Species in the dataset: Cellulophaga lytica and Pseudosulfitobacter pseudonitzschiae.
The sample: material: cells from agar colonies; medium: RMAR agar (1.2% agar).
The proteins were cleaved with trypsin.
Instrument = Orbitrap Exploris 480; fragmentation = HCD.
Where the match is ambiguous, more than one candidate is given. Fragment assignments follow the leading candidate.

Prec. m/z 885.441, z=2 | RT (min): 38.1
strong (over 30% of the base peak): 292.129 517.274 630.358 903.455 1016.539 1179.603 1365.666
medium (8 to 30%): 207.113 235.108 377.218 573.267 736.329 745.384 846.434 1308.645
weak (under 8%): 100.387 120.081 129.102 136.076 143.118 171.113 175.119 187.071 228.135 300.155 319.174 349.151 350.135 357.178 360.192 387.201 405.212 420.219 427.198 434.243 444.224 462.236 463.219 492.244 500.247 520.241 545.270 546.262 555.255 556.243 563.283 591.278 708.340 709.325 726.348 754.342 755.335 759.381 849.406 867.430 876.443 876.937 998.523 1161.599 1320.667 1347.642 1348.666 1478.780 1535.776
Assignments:
y1 +R 175.119
y3 +GS 319.174
y4 +T 420.219
y5 +P 517.274
y6 +L 630.358
y7 +D 745.384
y8 +T 846.434
y9 +G 903.455
y10 +L 1016.539
y11 +Y 1179.603
y12 +E 1308.645
y13 +G 1365.666
y15 +GL 1535.776
b2 +SF 235.108
b3 +G 292.129
b4 +L 405.212
b5 +G 462.236
b6 +E 591.278
b7 +Y 754.342
b8 +L 867.430
y5-NH3 500.247
y10-H2O 998.523
y11-H2O 1161.599
y15-H2O 2+ 759.381
b4-H2O 387.201
b5-H2O 444.224
b6-H2O 573.267
b7-H2O 736.329
a2 207.113
a4 377.218
a5 434.243
a6 563.283
a7 726.348
p-H2O 2+ 876.443
internal-GL-CO 143.118
internal-GL 171.113
internal-GE 187.071
internal-GLG 228.135
internal-LGE 300.155
internal-GEY 350.135
internal-GLGE 357.178
internal-LGEY 463.219
immonium F 120.081
immonium Y 136.076
p-H2O 2+ iso1 876.937
Putative peptide: SFGLGEYLGTDLPTGSR
ID confidence: 0.99
Alternative assignments: none close
Modifications: none; Monoisotopic mass: 1768.8632 Da; Bond coverage: 14 of 16; Protein match: Peptidoglycan glycosyltransferase (Celly_0779, F0RCD4); Residues: 394-410; Observed mass: 1768.867 Da; Residues whose order the peaks leave open: S1-F2, G15-S16